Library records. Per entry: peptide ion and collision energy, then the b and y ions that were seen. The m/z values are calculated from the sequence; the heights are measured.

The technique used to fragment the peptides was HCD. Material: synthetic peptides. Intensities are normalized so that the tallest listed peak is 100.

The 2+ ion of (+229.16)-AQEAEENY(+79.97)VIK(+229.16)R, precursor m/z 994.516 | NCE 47
175.119 [61.0] [y1]
301.207 [100.0] [b1]
429.266 [61.0] [b2]
532.377 [18.0] [y2]
558.308 [63.0] [b3]
629.346 [30.0] [b4]
645.461 [7.0] [y3]
744.529 [7.0] [y4]
758.388 [27.0] [b5]
887.431 [22.0] [b6]
1001.474 [26.0] [b7]
1244.503 [5.0] [b8]

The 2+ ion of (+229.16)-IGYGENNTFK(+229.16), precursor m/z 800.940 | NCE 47
343.254 [89.0] [b1]
376.276 [77.0] [y1]
400.276 [100.0] [b2]
523.344 [38.0] [y2]
563.339 [30.0] [b3]
620.361 [25.0] [b4]
624.392 [11.0] [y3]
738.435 [7.0] [y4]
749.403 [22.0] [b5]
852.478 [4.0] [y5]
863.446 [14.0] [b6]
977.489 [8.0] [b7]

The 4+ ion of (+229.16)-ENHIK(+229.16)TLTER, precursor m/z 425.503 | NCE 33
175.119 [16.0] [y1]
304.162 [2.0] [y2]
305.661 [39.0] [b3++]
359.213 [9.0] [b1]
360.890 [11.0] [b5+++]
362.203 [4.0] [b4++]
394.573 [3.0] [b6+++]
405.209 [12.0] [y3]
409.585 [3.0] [y8+++]
473.256 [36.0] [b2]
488.803 [100.0] [y6++]
508.964 [1.0] [b9+++]
518.293 [6.0] [y4]
540.832 [1.0] [b5++]
545.345 [25.0] [y7++]
610.315 [24.0] [b3]
619.341 [11.0] [y5]

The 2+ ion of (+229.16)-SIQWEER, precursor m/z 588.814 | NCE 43
175.119 [100.0] [y1]
304.162 [74.0] [y2]
317.202 [50.0] [b1]
430.286 [45.0] [b2]
433.204 [4.0] [y3]
558.345 [87.0] [b3]
619.283 [10.0] [y4]
744.424 [21.0] [b4]
747.342 [6.0] [y5]
860.426 [8.0] [y6]
873.467 [14.0] [b5]

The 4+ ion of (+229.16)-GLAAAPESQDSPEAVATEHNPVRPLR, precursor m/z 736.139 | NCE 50
175.119 [23.0] [y1]
287.192 [19.0] [b1]
385.256 [13.0] [y3]
400.276 [43.0] [b2]
471.313 [81.0] [b3]
494.794 [5.0] [y8++]
541.357 [5.0] [y4]
542.350 [100.0] [b4]
613.387 [55.0] [b5]
645.357 [2.0] [y11++]
694.891 [2.0] [y12++]
730.410 [2.0] [y13++]
737.478 [4.0] [y6]
839.482 [5.0] [b7]
843.458 [2.0] [y15++]
851.521 [2.0] [y7]
988.580 [2.0] [y8]

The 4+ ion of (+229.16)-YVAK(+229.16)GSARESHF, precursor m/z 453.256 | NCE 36
166.086 [68.0] [y1]
303.145 [7.0] [y2]
390.177 [3.0] [y3]
393.234 [20.0] [b1]
431.268 [14.0] [b8+++]
440.240 [2.0] [y10+++]
460.802 [17.0] [b4++]
473.263 [5.0] [y11+++]
474.282 [23.0] [b9+++]
489.313 [16.0] [b5++]
492.302 [25.0] [b2]
503.293 [100.0] [b10+++]
519.220 [2.0] [y4]
532.829 [13.0] [b6++]
548.979 [90.0] [b11+++]
568.347 [8.0] [b7++]
624.338 [5.0] [y9++]
646.398 [1.0] [b8++]
659.857 [13.0] [y10++]
709.391 [10.0] [y11++]
710.919 [2.0] [b9++]
754.435 [10.0] [b10++]
833.390 [2.0] [y7]
890.411 [4.0] [y8]

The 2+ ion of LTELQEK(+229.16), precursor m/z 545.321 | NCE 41
215.139 [35.0] [b2]
344.182 [10.0] [b3]
376.276 [100.0] [y1]
505.318 [99.0] [y2]
633.377 [59.0] [y3]
746.461 [23.0] [y4]
875.504 [12.0] [y5]

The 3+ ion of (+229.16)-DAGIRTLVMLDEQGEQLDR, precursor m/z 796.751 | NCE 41
175.119 [100.0] [y1]
290.146 [9.0] [y2]
345.197 [37.0] [b1]
371.724 [16.0] [b5++]
403.230 [5.0] [y3]
416.234 [9.0] [b2]
422.248 [5.0] [b6++]
473.256 [24.0] [b3]
478.790 [11.0] [b7++]
528.324 [16.0] [b8++]
531.289 [18.0] [y4]
586.340 [18.0] [b4]
593.844 [22.0] [b9++]
650.386 [11.0] [b10++]
660.331 [4.0] [y5]
707.900 [48.0] [b11++]
717.353 [17.0] [y6]
742.441 [3.0] [b5]
772.421 [14.0] [b12++]
836.451 [6.0] [b13++]
843.489 [5.0] [b6]
845.411 [13.0] [y7]
974.454 [25.0] [y8]
1022.528 [12.0] [y18++]
1089.481 [12.0] [y9]
1202.565 [7.0] [y10]
1333.605 [7.0] [y11]
1414.793 [3.0] [b11]
1432.674 [5.0] [y12]

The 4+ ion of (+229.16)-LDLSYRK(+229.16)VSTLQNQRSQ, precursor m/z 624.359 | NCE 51
147.076 [19.0] [y1]
234.108 [15.0] [y2]
343.254 [25.0] [b1]
458.281 [100.0] [b2]
489.285 [4.0] [b6++]
507.645 [2.0] [b9+++]
518.268 [6.0] [y4]
541.327 [3.0] [b10+++]
571.365 [22.0] [b3]
579.022 [1.0] [b11+++]
632.311 [13.0] [y5]
658.397 [19.0] [b4]
702.409 [2.0] [b14+++]
759.433 [1.0] [y11++]
760.370 [5.0] [y6]
821.461 [4.0] [b5]
873.454 [4.0] [y7]
974.501 [2.0] [y8]
977.562 [4.0] [b6]
1061.533 [5.0] [y9]
1160.602 [3.0] [y10]